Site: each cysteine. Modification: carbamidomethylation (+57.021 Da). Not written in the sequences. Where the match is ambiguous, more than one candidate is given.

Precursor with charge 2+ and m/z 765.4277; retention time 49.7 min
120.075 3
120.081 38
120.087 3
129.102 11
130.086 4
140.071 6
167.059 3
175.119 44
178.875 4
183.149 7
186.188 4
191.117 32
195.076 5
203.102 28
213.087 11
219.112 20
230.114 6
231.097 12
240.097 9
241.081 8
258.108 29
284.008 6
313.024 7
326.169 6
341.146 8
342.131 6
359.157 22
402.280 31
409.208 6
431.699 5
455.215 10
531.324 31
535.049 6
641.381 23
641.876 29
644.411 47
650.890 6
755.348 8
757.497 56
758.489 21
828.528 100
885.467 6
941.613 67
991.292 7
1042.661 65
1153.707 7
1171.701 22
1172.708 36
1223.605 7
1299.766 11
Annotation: y1 175.119, a2 203.102, b2-H2O 213.087, int(EQ-CO) 230.114, b2 231.097, int(EQ-H2O) 240.097, int(EQ) 258.108, b3-H2O 341.146, b3-NH3 342.131, b3 359.157, y3 402.280, y4 531.324, y11-H2O++ 641.381, y11-NH3++ 641.876, y5 644.411, b7-H2O 755.348, y6 757.497, y7 828.528, y8 941.613, y9 1042.661, y10-H2O 1153.707, y10 1171.701, y11 1299.766
Candidate peptides:
1. TEQETLALLEVKR: high
Chemical formula: C66H116N18O23
Calculated monoisotopic mass: 1528.8461 Da
Matched intensity: 71%
Source protein: Transmembrane protein 79 (TMEM79, Q9BSE2)
Residues: 2-14
Observed mass: 1528.841 Da
Order not shown by the fragments: T1-E2, V11-K12

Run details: Material from Homo sapiens was analysed. The proteins were cleaved with trypsin. The experiment used HCD for fragmentation.